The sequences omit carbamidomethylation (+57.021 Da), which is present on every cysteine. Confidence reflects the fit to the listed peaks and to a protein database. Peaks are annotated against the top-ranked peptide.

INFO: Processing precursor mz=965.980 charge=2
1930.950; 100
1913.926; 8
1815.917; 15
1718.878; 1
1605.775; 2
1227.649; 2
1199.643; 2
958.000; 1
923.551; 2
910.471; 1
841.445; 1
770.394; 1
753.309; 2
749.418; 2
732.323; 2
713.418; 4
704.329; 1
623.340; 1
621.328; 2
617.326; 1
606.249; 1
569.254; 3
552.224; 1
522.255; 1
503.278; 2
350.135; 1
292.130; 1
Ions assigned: 623.340 -> y5; 770.394 -> y6 +F; 841.445 -> y7 +A; 1199.643 -> y10 +KTE; 1605.775 -> y13 +NEY; 1718.878 -> y14 +L; 1815.917 -> y15 +P; 569.254 -> b5; 732.323 -> b6 +Y; 552.224 -> b5-NH3; 704.329 -> a6; 1930.950 -> p
Likeliest peptide: DPLNEYKTEAFSLFEK (confidence 0.99)
PTMs: none; Elemental formula: C89H131N19O29; Calculated mass: 1929.9360 Da; Matched intensity: 80%; Bond coverage: 8 of 15; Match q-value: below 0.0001; Neutral mass: 1929.945 Da; Residues the ladder does not order: N4-E5, K7-E9, S12-K16

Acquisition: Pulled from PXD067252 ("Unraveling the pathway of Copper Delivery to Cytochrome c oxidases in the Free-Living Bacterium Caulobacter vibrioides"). This one is from Caulobacter vibrioides NA1000. Experimental condition: strain: NA1000; material: whole cells. The proteins underwent trypsin digestion. The peptides were measured on timsTOF Pro.